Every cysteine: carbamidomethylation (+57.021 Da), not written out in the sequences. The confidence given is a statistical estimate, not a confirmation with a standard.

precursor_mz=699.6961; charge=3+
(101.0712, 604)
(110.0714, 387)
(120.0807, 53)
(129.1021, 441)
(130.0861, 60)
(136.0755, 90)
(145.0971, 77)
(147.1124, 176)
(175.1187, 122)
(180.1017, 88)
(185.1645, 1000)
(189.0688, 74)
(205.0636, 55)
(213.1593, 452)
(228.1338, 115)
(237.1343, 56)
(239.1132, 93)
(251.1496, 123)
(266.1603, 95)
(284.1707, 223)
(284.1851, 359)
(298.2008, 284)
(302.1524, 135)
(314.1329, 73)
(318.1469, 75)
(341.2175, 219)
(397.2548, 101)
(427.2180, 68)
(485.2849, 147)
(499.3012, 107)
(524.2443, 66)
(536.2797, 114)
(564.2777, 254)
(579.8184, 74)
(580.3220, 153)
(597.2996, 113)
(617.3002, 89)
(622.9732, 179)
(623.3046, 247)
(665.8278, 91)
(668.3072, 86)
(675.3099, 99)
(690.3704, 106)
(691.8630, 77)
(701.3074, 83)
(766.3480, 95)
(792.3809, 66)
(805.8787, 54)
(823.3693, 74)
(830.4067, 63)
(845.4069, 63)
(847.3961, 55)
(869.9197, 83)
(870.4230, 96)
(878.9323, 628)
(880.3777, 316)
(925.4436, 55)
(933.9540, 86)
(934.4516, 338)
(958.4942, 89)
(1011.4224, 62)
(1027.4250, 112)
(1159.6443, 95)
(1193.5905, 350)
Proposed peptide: LVQPSELHPMACTHVLHK (90%)
Mods: only the fixed ones
Precursor mass error: +0.3 ppm
Precursor neutral mass: 2096.066 Da
Annotated peaks:
185.1645 a2
878.9323 y15++
101.0712 Q immonium
213.1593 b2
129.1021 y1-H2O
110.0714 H immonium
1193.5905 y10
934.4516 y16-NH3++
564.2777 internal PSELH
284.1707 y2
341.2175 b3
147.1124 y1
251.1496 internal LH
228.1338 internal VQ
597.2996 y10++
397.2548 y3
870.4230 y15-NH3++
266.1603 y2-H2O
239.1132 internal TH
665.8278 y11++
933.9540 y16-H2O++
869.9197 y15-H2O++
314.1329 internal PSE
427.2180 internal PSEL
792.3809 b14-H2O++
830.4067 y14++
130.0861 y1-NH3
237.1343 internal HV

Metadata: The sample originates from Homo sapiens. Conditions of this sample: method: strong cation exchange fractionation; extract: strong cation exchange peptide fraction; fraction: SCX fraction X. Protease used: trypsin. The data were collected using HCD fragmentation.